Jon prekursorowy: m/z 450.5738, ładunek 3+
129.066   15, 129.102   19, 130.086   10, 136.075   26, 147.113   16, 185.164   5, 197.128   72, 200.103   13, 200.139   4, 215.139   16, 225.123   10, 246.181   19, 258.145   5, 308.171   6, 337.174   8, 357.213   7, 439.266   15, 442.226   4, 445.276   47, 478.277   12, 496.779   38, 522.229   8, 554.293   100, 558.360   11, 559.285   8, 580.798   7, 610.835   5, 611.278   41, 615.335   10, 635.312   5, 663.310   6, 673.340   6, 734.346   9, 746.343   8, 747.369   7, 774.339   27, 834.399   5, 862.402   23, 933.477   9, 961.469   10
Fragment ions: 129.10: y1-H2O | 130.09: y1-NH3 | 136.08: imm. Y | 147.11: y1 | 200.10: AQ internal | 215.14: a2 | 225.12: b2-H2O | 246.18: y2 | 357.21: y3-NH3 | 439.27: y7 2+ | 445.28: y4 | 496.78: y8 2+ | 554.29: y9 2+ | 558.36: y5 | 610.84: y10 2+ | 611.28: b5-H2O | 774.34: b6-H2O
Peptide call: EIDDRYIAQVK - 99%
PTMs: none
Calculated mass: 1348.6987 Da
Cleavages seen: 8 of 10
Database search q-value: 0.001
Precursor neutral mass: 1348.700 Da

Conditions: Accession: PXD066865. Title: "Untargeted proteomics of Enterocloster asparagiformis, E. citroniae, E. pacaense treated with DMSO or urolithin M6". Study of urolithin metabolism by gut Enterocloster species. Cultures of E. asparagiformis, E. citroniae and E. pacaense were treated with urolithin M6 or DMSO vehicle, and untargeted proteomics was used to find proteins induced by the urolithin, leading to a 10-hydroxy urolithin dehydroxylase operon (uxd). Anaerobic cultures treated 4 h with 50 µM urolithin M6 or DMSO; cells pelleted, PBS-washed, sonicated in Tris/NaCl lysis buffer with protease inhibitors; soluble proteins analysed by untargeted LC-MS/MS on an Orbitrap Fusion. Recorded for this sample: material: cell lysate; treatment: vehicle (DMSO); time: 4 h. Enzyme used for proteolysis: trypsin. The instrument in this experiment was Orbitrap Fusion.